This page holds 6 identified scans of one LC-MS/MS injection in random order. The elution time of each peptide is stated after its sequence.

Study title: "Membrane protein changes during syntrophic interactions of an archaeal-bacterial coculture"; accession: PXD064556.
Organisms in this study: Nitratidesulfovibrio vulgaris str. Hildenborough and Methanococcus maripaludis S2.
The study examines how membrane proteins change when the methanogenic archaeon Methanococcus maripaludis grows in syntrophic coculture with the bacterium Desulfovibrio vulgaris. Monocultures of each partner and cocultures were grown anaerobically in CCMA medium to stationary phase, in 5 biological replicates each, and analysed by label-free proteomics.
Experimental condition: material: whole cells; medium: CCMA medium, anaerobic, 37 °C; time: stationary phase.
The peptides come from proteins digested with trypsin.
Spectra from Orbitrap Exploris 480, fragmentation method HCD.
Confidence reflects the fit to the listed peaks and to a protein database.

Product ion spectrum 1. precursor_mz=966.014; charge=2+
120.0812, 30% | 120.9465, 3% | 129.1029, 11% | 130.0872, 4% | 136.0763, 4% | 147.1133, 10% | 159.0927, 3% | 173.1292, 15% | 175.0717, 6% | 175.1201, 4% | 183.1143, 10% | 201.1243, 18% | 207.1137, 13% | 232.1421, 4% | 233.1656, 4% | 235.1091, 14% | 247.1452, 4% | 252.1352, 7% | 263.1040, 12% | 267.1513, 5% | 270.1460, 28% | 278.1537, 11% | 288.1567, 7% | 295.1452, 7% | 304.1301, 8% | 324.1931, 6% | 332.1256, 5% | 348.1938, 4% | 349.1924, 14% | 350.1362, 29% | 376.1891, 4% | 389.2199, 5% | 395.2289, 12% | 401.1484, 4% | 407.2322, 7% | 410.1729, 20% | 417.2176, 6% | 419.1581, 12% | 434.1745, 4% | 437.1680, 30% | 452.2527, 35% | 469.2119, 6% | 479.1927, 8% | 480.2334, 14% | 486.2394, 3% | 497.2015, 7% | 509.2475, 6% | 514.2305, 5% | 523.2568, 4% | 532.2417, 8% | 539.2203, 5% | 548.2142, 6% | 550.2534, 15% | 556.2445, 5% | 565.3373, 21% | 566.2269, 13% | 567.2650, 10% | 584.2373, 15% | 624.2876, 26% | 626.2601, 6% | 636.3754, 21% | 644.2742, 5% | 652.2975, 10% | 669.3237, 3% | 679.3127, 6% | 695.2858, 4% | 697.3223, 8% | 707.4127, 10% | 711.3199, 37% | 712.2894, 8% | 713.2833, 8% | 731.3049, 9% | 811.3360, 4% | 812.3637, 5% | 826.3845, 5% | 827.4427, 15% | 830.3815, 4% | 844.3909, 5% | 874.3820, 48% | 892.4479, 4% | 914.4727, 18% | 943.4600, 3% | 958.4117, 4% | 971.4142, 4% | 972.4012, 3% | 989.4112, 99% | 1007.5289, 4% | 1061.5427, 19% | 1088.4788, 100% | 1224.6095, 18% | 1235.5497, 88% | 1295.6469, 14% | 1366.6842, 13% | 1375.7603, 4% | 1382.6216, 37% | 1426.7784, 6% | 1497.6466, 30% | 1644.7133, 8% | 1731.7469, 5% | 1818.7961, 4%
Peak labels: y1 at 175.1201, y2 at 232.1421, y7 at 827.4427, y8 at 914.4727, y9 at 1061.5427, y10 at 1224.6095, y11 at 1295.6469, y12 at 1366.6842, b3 at 324.1931, b4 at 395.2289, b5 at 452.2527, b6 at 565.3373, b7 at 636.3754, b8 at 707.4127, b2-H2O at 207.1137, imm F at 120.0812, imm Y at 136.0763
Interpretation: (pyro)-QIVAGLAAYFSPEQLQGR (almost certain)
Likely co-fragmented peptide: ISSFDFFVDYSGSMAMK, charge 2, m/z 966.44; its peaks: y1 at 147.1133, b2 at 201.1243, y2 at 278.1537, b3 at 288.1567, y3 at 349.1924, y4 at 480.2334, b5 at 550.2534, y5 at 567.2650, y6 at 624.2876, b6 at 697.3223, y7 at 711.3199, b7 at 844.3909, y8 at 874.3820, b8 at 943.4600, y9 at 989.4112, y10 at 1088.4788, y11 at 1235.5497, y12 at 1382.6216, y13 at 1497.6466, y14 at 1644.7133, y15 at 1731.7469
RT: 52.7 min

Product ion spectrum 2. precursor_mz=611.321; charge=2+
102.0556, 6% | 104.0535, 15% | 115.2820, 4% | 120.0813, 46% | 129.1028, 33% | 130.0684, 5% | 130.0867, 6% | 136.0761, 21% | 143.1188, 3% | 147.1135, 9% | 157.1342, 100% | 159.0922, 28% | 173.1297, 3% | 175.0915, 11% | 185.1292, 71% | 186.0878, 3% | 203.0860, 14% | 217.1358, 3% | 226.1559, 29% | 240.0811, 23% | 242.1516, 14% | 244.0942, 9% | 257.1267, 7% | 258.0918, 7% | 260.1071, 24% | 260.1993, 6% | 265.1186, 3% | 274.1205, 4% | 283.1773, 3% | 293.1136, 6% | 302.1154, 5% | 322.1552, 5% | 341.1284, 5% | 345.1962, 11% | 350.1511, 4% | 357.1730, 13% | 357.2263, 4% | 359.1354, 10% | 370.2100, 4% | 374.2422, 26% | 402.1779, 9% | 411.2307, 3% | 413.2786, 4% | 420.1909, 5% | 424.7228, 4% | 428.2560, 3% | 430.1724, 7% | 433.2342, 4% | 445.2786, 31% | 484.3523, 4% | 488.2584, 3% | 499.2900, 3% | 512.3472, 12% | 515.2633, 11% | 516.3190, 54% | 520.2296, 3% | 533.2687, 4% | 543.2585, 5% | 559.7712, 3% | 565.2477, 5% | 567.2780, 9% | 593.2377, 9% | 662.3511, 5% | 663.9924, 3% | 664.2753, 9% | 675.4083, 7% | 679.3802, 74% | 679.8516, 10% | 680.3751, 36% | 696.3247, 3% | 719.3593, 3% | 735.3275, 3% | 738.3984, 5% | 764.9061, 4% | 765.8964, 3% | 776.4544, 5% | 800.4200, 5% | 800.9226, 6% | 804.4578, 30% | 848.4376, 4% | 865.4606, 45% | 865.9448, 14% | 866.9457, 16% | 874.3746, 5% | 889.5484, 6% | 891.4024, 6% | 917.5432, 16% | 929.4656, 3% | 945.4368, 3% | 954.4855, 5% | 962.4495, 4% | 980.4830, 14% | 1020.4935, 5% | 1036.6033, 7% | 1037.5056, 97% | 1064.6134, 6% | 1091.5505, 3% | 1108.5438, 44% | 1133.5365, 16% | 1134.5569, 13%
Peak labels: y1 at 147.1135, y2 at 260.1993, y3 at 374.2422, y4 at 445.2786, y5 at 516.3190, y6 at 679.3802, y7 at 865.4606, y7²⁺ at 433.2342, y8 at 980.4830, y9 at 1037.5056, y10 at 1108.5438, b2 at 185.1292, b3 at 242.1516, b4 at 357.1730, b5 at 543.2585, b9 at 962.4495, y1-H2O at 129.1028, y1-NH3 at 130.0867, y4-NH3 at 428.2560, y5-NH3 at 499.2900, y6-NH3 at 662.3511, y7-NH3 at 848.4376, y7-NH3²⁺ at 424.7228, y9-NH3 at 1020.4935, a2 at 157.1342, a5 at 515.2633, internal AN at 186.0878, internal AGD at 244.0942, internal AAN at 257.1267, internal DW-CO at 274.1205, internal DW at 302.1154, internal WY-CO at 322.1552, internal WY at 350.1511, internal GDW at 359.1354, internal AANL at 370.2100, internal YAAN at 420.1909, internal AGDW at 430.1724, imm Y at 136.0761, imm W at 159.0922
Interpretation: LAGDWYAANLK (almost certain)
RT: 28.5 min

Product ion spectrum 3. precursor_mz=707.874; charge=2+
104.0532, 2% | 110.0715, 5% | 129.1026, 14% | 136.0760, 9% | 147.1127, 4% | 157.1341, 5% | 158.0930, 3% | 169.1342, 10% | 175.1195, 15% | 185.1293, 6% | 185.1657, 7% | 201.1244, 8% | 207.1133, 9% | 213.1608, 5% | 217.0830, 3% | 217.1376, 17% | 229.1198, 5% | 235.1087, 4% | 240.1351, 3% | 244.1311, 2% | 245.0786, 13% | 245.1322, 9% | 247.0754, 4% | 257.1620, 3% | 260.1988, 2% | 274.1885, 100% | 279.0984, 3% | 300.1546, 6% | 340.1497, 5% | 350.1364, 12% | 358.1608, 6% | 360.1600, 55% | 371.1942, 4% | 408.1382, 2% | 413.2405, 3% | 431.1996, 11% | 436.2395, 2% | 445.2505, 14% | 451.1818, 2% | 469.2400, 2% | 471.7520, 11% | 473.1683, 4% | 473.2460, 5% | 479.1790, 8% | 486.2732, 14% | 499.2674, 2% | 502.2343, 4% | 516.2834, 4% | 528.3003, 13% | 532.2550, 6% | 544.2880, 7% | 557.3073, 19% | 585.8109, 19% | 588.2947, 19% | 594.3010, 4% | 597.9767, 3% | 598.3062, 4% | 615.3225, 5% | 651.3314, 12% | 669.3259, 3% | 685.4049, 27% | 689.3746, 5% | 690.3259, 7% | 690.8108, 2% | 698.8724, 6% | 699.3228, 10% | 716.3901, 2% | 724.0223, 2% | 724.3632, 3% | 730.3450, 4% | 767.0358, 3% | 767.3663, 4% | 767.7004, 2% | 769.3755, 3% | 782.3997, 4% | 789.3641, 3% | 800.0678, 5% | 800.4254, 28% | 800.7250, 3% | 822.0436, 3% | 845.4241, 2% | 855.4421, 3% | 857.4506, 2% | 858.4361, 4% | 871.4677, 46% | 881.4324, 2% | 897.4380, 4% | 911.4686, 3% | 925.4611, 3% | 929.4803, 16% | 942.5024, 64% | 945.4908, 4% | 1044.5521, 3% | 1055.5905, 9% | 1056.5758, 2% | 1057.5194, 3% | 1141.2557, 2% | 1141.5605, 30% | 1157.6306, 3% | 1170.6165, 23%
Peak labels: y1 at 175.1195, y2 at 274.1885, y4 at 486.2732, y5 at 557.3073, y6 at 685.4049, y7 at 800.4254, y8 at 871.4677, y8²⁺ at 436.2395, y9 at 942.5024, y9²⁺ at 471.7520, y10 at 1055.5905, y10²⁺ at 528.3003, y11 at 1170.6165, y11²⁺ at 585.8109, y12²⁺ at 651.3314, b2 at 245.1322, b3 at 360.1600, b4 at 473.2460, b5 at 544.2880, b6 at 615.3225, b7 at 730.3450, b8 at 858.4361, b9 at 929.4803, b11 at 1141.5605, y1-NH3 at 158.0930, y2-NH3 at 257.1620, y4-NH3 at 469.2400, b9-H2O at 911.4686, a2 at 217.1376, a4 at 445.2505, a5 at 516.2834, prec-H2O²⁺ at 698.8724, internal IA-CO at 157.1341, internal IA at 185.1293, internal DI-CO at 201.1244, internal DI at 229.1198, internal DK at 244.1311, internal MD at 247.0754, internal DIA at 300.1546, internal DIAA at 371.1942, internal MDIA at 431.1996, imm M at 104.0532
Interpretation: LMDIAADKAPDVR (almost certain)
RT: 20.7 min

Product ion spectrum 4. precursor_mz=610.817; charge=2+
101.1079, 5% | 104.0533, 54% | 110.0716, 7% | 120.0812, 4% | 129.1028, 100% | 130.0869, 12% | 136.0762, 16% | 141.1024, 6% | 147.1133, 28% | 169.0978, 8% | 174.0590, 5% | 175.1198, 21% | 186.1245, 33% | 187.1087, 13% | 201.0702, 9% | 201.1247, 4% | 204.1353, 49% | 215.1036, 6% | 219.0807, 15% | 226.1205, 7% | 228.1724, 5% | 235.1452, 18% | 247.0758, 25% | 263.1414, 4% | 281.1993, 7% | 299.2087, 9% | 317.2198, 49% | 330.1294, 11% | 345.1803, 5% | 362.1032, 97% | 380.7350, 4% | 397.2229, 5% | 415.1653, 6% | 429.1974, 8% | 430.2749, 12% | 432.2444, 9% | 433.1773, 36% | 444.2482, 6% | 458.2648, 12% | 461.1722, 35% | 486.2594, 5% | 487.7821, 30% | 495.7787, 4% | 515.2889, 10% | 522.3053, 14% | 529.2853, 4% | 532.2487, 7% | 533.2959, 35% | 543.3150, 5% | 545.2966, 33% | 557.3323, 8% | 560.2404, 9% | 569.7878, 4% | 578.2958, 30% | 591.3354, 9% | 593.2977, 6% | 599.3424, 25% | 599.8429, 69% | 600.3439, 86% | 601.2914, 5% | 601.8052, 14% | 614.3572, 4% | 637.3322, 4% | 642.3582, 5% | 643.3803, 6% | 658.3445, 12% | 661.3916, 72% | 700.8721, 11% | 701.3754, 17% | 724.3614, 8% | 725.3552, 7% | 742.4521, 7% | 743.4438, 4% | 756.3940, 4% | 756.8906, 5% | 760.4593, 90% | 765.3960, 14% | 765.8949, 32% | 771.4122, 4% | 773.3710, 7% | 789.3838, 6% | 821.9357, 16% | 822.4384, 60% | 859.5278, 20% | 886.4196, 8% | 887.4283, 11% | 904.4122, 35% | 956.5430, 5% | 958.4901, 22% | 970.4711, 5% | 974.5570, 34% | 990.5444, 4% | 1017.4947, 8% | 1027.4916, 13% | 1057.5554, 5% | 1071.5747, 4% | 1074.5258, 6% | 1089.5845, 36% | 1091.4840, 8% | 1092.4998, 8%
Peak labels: y1 at 147.1133, y2 at 204.1353, y3 at 317.2198, y4 at 432.2444, y5 at 533.2959, y6 at 661.3916, y7 at 760.4593, y7²⁺ at 380.7350, y8 at 859.5278, y9 at 974.5570, y9²⁺ at 487.7821, y10 at 1089.5845, y10²⁺ at 545.2966, b2 at 247.0758, b3 at 362.1032, b4 at 461.1722, b5 at 560.2404, b7 at 789.3838, b8 at 904.4122, b9 at 1017.4947, b10 at 1074.5258, y1-H2O at 129.1028, y1-NH3 at 130.0869, y2-NH3 at 187.1087, y3-H2O at 299.2087, y5-H2O at 515.2889, y6-H2O at 643.3803, y7-H2O at 742.4521, y9-H2O at 956.5430, y10-H2O at 1071.5747, a2 at 219.0807, a4 at 433.1773, a5 at 532.2487, prec-H2O²⁺ at 601.8052, internal DV at 215.1036, internal VK at 228.1724, internal DDV at 330.1294, internal KTD at 345.1803, internal DDVV at 429.1974, internal VKTD at 444.2482, internal KTDI at 458.2648, imm K at 101.1079, imm M at 104.0533
Interpretation: MDDVVKTDIGK (almost certain)
Likely co-fragmented peptide: KGM(ox)YSDYALR, charge 2, m/z 610.30; its peaks: y1 at 175.1198, b2 at 186.1245, y4 at 522.3053, y5 at 637.3322, y6 at 724.3614, y7 at 887.4283, y9 at 1091.4840
RT: 15.2 min

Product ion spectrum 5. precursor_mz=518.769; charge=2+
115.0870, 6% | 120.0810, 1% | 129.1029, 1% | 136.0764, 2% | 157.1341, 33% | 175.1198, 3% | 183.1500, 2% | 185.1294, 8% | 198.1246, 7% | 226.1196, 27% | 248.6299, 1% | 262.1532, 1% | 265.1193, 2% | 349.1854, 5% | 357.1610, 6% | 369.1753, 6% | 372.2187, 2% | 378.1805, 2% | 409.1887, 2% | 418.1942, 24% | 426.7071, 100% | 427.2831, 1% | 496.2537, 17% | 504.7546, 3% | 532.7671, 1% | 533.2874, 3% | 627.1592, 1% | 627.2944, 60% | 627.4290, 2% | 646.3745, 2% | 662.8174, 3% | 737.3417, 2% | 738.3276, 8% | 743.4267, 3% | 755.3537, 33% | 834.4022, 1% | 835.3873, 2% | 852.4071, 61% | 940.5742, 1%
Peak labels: y1 at 175.1198, y2 at 262.1532, y3 at 349.1854, y4 at 496.2537, y4²⁺ at 248.6299, y5 at 627.2944, y6 at 755.3537, y6²⁺ at 378.1805, y7 at 852.4071, y7²⁺ at 426.7071, b2 at 185.1294, y6-H2O at 737.3417, y6-NH3 at 738.3276, y6-H2O²⁺ at 369.1753, y7-H2O at 834.4022, y7-NH3 at 835.3873, y7-NH3²⁺ at 418.1942, a2 at 157.1341, internal PQ-CO at 198.1246, internal PQ at 226.1196, internal PQM at 357.1610, imm F at 120.0810
Interpretation: AIPQMFSSR (almost certain)
RT: 25.6 min

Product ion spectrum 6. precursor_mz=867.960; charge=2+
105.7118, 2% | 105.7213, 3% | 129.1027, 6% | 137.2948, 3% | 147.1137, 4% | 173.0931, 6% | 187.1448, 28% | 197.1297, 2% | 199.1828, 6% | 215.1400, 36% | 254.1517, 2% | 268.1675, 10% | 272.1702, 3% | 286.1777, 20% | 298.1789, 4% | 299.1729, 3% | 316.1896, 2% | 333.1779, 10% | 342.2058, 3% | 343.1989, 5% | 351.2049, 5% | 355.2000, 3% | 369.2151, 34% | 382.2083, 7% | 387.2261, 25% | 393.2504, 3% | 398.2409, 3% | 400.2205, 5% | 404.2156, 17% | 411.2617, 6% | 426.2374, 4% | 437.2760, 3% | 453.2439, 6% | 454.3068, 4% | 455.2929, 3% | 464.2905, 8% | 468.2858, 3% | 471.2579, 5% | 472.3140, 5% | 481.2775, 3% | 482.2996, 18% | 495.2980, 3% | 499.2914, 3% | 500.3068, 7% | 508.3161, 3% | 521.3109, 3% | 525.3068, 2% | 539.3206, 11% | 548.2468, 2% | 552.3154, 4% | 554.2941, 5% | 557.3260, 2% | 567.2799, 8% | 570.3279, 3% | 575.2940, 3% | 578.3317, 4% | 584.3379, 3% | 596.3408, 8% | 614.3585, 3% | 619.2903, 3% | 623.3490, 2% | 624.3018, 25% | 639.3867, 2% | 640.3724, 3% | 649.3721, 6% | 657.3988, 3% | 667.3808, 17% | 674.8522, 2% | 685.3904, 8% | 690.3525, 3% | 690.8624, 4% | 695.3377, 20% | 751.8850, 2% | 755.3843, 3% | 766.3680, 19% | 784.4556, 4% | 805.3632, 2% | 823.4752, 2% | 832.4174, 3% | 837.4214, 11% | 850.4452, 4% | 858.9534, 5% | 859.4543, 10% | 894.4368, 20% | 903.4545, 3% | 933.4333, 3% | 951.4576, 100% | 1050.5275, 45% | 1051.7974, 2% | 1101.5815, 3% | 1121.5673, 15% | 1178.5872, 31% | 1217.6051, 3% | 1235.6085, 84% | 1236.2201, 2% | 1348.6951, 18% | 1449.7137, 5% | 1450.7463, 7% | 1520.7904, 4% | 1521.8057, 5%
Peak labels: y1 at 147.1137, y3 at 333.1779, y4 at 404.2156, y5 at 567.2799, y6 at 624.3018, y7 at 695.3377, y8 at 766.3680, y9 at 837.4214, y10 at 894.4368, y11 at 951.4576, y12 at 1050.5275, y13 at 1121.5673, y14 at 1178.5872, y15 at 1235.6085, y16 at 1348.6951, y16²⁺ at 674.8522, y18 at 1520.7904, b2 at 215.1400, b3 at 286.1777, b4 at 387.2261, b5 at 500.3068, b6 at 557.3260, b7 at 614.3585, b8 at 685.3904, b9 at 784.4556, y1-H2O at 129.1027, y15-H2O at 1217.6051, y18-H2O²⁺ at 751.8850, b2-H2O at 197.1297, b3-H2O at 268.1675, b4-H2O at 369.2151, b5-H2O at 482.2996, b6-H2O at 539.3206, b7-H2O at 596.3408, b8-H2O at 667.3808, b10-H2O at 823.4752, a2 at 187.1448, a5 at 472.3140, a8 at 657.3988, prec-H2O²⁺ at 858.9534, prec-NH3²⁺ at 859.4543, internal AT at 173.0931, internal LGGA at 299.1729, internal ATLG at 343.1989, y18 iso1 at 1521.8057
Interpretation: TLATLGGAVGGAAAGYAGEK (almost certain)
RT: 28.1 min